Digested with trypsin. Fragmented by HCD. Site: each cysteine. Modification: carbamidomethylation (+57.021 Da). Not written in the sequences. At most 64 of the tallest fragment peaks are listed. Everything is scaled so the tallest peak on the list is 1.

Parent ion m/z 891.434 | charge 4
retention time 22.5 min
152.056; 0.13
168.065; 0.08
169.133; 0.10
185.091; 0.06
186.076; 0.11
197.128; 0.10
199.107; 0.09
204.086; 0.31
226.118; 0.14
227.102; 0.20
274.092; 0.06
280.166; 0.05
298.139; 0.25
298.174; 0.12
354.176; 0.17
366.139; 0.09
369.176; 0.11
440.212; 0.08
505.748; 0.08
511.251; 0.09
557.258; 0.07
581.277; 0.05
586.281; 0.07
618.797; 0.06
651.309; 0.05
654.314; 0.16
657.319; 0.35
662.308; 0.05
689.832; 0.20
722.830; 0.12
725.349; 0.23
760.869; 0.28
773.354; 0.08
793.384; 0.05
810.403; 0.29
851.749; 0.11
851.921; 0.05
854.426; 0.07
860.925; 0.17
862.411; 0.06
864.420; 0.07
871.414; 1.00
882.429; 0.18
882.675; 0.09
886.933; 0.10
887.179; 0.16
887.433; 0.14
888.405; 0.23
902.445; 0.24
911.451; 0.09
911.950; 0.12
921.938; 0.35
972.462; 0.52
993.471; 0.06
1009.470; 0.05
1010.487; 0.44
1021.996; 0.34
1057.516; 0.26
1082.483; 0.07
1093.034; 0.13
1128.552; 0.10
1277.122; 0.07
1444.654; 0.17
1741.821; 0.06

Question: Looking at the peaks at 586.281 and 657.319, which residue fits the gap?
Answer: Gap 71.038: alanine (A), residue mass 71.037.

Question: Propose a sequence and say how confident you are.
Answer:
1. KAQEEAPQQPEAAAAVTTPVTPAGHGHPEANSNEK	99%

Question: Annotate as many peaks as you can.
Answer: {"int(PV-CO)": 169.133, "int(PV)": 197.128, "int(TP)": 199.107, "int(PQ)": 226.118, "int(PE)": 227.102, "int(TPV-H2O)": 280.166, "int(EAP)": 298.139, "int(TPV)": 298.174, "int(PQQ)": 354.176, "b7-NH3 2+": 369.176, "b4-NH3": 440.212, "b9 2+": 505.748, "int(PEAAAA)": 511.251, "int(PAGHGH)": 557.258, "y17 3+": 581.277, "b5": 586.281, "b11 2+": 618.797, "int(PQQPEA)": 651.309, "b12 2+": 654.314, "b6": 657.319, "y6": 662.308, "b13 2+": 689.832, "y14 2+": 722.830, "b14 2+": 725.349, "b15 2+": 760.869, "y15 2+": 773.354, "b16 2+": 810.403, "y26 3+": 851.749, "b17-H2O 2+": 851.921, "b17 2+": 860.925, "y17-H2O 2+": 862.411, "b8-H2O": 864.420, "y17 2+": 871.414, "b8": 882.429, "precursor-H2O 4+": 886.933, "precursor-NH3 4+": 887.179, "precursor-NH3 4+ M+1": 887.433, "y8": 888.405, "b18-H2O 2+": 902.445, "b18 2+": 911.451, "b18 2+ M+1": 911.950, "y18 2+": 921.938, "y19 2+": 972.462, "b9": 1010.487, "y20 2+": 1021.996, "y21 2+": 1057.516, "y10": 1082.483, "y22 2+": 1093.034, "y23 2+": 1128.552, "y26 2+": 1277.122, "y14": 1444.654, "y17": 1741.821}

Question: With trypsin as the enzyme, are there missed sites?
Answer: 1: after K1.

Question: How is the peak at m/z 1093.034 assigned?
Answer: Identity of m/z 1093.034: y22 2+ - the last 22 residues (AAVTTPVTPAGHGHPEANSNEK), charge 2+.

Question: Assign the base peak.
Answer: It is y17 2+ at m/z 871.414: the last 17 residues (PVTPAGHGHPEANSNEK), charge 2+.

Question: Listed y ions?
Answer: y6, y8, y10, y14, y15, y17, y18, y19, y20, y21, y22, y23 and y26.